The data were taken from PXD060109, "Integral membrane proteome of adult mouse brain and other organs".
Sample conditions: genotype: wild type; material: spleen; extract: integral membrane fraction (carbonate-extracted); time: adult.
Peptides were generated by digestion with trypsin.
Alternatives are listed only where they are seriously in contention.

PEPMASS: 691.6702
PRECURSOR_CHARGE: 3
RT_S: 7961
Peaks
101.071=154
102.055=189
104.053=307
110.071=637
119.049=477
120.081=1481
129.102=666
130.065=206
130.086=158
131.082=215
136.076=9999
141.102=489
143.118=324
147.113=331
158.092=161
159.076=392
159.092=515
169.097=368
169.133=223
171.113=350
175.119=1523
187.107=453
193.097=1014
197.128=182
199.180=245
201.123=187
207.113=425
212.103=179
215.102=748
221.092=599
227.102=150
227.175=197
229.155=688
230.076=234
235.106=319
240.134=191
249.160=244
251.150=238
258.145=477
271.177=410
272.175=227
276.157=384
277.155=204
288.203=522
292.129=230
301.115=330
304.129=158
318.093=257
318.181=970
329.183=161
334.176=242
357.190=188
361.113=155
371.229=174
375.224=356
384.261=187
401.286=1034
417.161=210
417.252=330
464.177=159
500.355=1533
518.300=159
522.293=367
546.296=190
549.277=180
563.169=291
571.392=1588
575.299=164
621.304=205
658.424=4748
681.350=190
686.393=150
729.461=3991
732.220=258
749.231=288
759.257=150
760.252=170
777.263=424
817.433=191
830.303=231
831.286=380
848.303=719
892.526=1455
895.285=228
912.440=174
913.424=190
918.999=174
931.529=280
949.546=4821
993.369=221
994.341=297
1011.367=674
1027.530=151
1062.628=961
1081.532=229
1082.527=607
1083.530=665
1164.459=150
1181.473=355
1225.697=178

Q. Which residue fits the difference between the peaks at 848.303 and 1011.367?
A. They sit 163.064 apart, and that matches tyrosine (Y) (residue mass 163.063).

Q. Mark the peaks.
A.
175.119  y1
288.203  y2
401.286  y3
500.355  y4
571.392  y5
658.424  y6
729.461  y7
892.526  y8
949.546  y9
1062.628  y10
1225.697  y11
215.102  b2
417.161  b4
848.303  b8
1011.367  b9
1181.473  b11
158.092  y1-NH3
271.177  y2-NH3
384.261  y3-NH3
931.529  y9-H2O
759.257  b7-H2O
760.252  b7-NH3
830.303  b8-H2O
831.286  b8-NH3
993.369  b9-H2O
994.341  b9-NH3
1164.459  b11-NH3
187.107  a2
131.082  int(AS-CO)
143.118  int(LG-CO)
159.076  int(AS)
171.113  int(LG)
193.097  int(GY-CO)
199.180  int(IL-CO)
207.113  int(AY-CO)
221.092  int(GY)
227.175  int(IL)
230.076  int(ND)
235.106  int(AY)
240.134  int(SAV-H2O)
249.160  int(YL-CO)
258.145  int(SAV)
277.155  int(YL)
292.129  int(GYA)
301.115  int(NDA)
318.093  int(DSD)
329.183  int(ASAV)
334.176  int(YLG)
371.229  int(SAVI)
464.177  int(NDAY)
104.053  Imm-M
136.076  Imm-Y

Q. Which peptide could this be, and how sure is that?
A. VDSDMNDAYLGYASAVILR
Match confidence: very high, 99%

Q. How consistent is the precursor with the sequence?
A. Error in ppm: +0.2 (calculated m/z 691.6701).

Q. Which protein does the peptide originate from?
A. Integrin alpha-M (Itgam, P05555), residues 395 to 413; the same sequence is also encoded elsewhere (other genes: 7).

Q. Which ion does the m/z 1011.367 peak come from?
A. The peak at m/z 1011.367 is the ion b9, which here means the first 9 residues (VDSDMNDAY), charge 1+.

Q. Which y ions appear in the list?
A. y1, y2, y3, y4, y5, y6, y7, y8, y9, y10 and y11.